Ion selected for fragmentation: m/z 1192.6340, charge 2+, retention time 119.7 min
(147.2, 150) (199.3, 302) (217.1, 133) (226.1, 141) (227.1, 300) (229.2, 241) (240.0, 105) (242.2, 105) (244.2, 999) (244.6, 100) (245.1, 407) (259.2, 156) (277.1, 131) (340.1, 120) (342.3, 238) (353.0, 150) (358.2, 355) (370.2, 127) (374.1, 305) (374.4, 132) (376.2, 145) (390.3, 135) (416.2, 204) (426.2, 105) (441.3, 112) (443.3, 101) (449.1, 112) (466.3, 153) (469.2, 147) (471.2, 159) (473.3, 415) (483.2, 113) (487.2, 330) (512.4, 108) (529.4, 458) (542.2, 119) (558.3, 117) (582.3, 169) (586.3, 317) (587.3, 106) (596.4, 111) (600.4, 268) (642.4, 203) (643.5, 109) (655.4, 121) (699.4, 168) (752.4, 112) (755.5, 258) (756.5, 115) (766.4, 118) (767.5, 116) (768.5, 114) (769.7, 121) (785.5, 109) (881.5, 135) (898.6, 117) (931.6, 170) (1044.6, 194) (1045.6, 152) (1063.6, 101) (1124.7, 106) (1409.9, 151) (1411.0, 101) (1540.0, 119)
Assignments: 147.2 [y1], 199.3 [a2], 226.1 [y2-H2O], 227.1 [b2], 244.2 [y2], 342.3 [b3], 416.2 [y4], 443.3 [a4], 471.2 [b4], 512.4 [y5-NH3], 529.4 [y5], 582.3 [b5-H2O], 600.4 [b5], 642.4 [y6], 643.5 [y6 isotope], 699.4 [b6], 755.5 [y7], 756.5 [y7 isotope], 1124.7 [y10], 1409.9 [y13], 1411.0 [y13 isotope]
Assignment: ILDEEVFEGDIQQLLIIGDPK
Estimated confidence: high
Runners-up: nothing close
Chemical formula: C108H174N24O36
Monoisotopic mass: 2383.2523 Da
Mass error: +0.5 ppm
Explained intensity: 41%
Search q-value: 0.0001
Measured neutral mass: 2383.253 Da
Order not fixed by the main ion series: F7-E8, G9-I11, Q12-L14, G18-D19

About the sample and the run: The proteins underwent trypsin digestion. Tandem mass spectra were obtained by HCD. Fragment masses are of low resolution, good to about 0.5 m/z.